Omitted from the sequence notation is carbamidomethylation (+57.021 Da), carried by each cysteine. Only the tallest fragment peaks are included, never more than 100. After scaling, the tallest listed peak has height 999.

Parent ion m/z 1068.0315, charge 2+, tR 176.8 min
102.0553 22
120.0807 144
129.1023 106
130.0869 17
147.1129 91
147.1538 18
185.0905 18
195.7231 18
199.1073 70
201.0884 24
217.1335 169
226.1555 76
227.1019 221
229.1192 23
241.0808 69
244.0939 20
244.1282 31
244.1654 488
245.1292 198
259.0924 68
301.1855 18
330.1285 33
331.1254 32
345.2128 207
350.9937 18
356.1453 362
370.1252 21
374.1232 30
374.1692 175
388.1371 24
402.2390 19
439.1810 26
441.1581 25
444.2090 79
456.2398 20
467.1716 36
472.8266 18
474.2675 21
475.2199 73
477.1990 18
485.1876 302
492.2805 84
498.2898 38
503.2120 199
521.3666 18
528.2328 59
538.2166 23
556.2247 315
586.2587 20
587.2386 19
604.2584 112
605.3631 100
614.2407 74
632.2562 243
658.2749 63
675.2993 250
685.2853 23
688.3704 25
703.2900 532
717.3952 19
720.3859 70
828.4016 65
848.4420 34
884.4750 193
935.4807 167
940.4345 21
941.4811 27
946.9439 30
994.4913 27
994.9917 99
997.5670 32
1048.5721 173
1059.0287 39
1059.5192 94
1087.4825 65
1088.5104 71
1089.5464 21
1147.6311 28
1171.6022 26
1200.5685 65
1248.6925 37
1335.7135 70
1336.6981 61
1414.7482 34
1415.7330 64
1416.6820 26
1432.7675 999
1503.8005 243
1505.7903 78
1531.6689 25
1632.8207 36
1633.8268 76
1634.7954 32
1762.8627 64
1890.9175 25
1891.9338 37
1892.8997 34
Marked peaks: 147.1129 y1 | 244.1654 y2 | 345.2128 y3 | 492.2805 y4 | 605.3631 y5 | 720.3859 y6 | 848.4420 y7 | 935.4807 y8 | 1048.5721 y9 | 1147.6311 y10 | 1248.6925 y11 | 1335.7135 y12 | 1432.7675 y13 | 1503.8005 y14 | 1632.8207 y15 | 1890.9175 y17 | 994.4913 y18++ | 245.1292 b2 | 374.1692 b3 | 503.2120 b4 | 632.2562 b5 | 703.2900 b6 | 1087.4825 b10 | 1200.5685 b11 | 129.1023 y1-H2O | 130.0869 y1-NH3 | 226.1555 y2-H2O | 474.2675 y4-H2O | 1414.7482 y13-H2O | 1415.7330 y13-NH3 | 614.2407 b5-H2O | 685.2853 b6-H2O | 217.1335 a2 | 475.2199 a4 | 604.2584 a5 | 675.2993 a6 | 1059.0287 precursor-H2O++ | 1059.5192 precursor-NH3++ | 185.0905 int. PS | 199.1073 int. TP | 201.0884 int. EA | 227.1019 int. PE | 229.1192 int. N[Deamidated]L | 241.0808 int. EE-H2O | 244.0939 int. QN[Deamidated] | 259.0924 int. EE | 330.1285 int. EEA | 331.1254 int. SQN[Deamidated] | 356.1453 int. PEE | 444.2090 int. LSQN[Deamidated] | 485.1876 int. PEEE | 498.2898 int. PSTVL | 556.2247 int. PEEEA | 102.0553 immonium E | 120.0807 immonium F | 1891.9338 y17 isotope
Proposed peptide: FPEEEAPSTVLSQN[Deamidated]LFTPK
Reliability: secure, 98%
Modifications: deamidation on N14 | Molecular formula: C97H147N21O33 | Precursor error: +0.7 ppm | Source protein: Dolichyl-diphosphooligosaccharide--protein glycosyltransferase subunit 2 (RPN2, P04844) | Protein positions: 505-523 | Taxon: Homo sapiens | Measured neutral mass: 2134.048 Da | Order not fixed by the main ion series: none

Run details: Source organism: Homo sapiens. Sample details: method: Q Exactive, LC-MS/MS. Proteolytic enzyme: trypsin. Frag. method: HCD.